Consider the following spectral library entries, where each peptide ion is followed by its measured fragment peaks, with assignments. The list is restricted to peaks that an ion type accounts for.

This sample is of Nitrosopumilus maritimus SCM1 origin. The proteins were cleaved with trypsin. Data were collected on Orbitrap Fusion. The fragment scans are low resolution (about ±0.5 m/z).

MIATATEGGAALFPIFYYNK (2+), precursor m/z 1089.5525
217.19/0.21 [a2] | 245.16/0.15 [b2] | 261.13/0.09 [y2] | 316.20/0.07 [b3] | 399.19/0.14 [b4-H2O] | 417.27/0.10 [b4] |
424.22/0.16 [y3] | 470.32/0.10 [b5-H2O] | 570.33/0.10 [y4-NH3] | 587.33/0.26 [y4] | 589.32/0.06 [b6] | 700.32/0.10 [b7-H2O] |
734.35/0.23 [y5] | 735.37/0.06 [y5 13C] | 832.43/0.07 [b9] | 944.52/1.00 [y7] | 945.51/0.35 [y7 13C] | 974.46/0.08 [b11] |
1091.59/0.33 [y8] | 1092.62/0.22 [y8 13C] | 1204.63/0.20 [y9] | 1205.67/0.18 [y9 13C] | 1275.77/0.28 [y10] | 1276.65/0.21 [y10 13C] |
1346.79/0.10 [y11] | 1347.83/0.07 [y11 13C] | 1403.86/0.13 [y12] | 1404.85/0.06 [y12 13C] | 1460.80/0.27 [y13] | 1589.81/0.10 [y14] |
1590.86/0.08 [y14 13C] | 1690.88/0.09 [y15]
Estimated probability: 0.99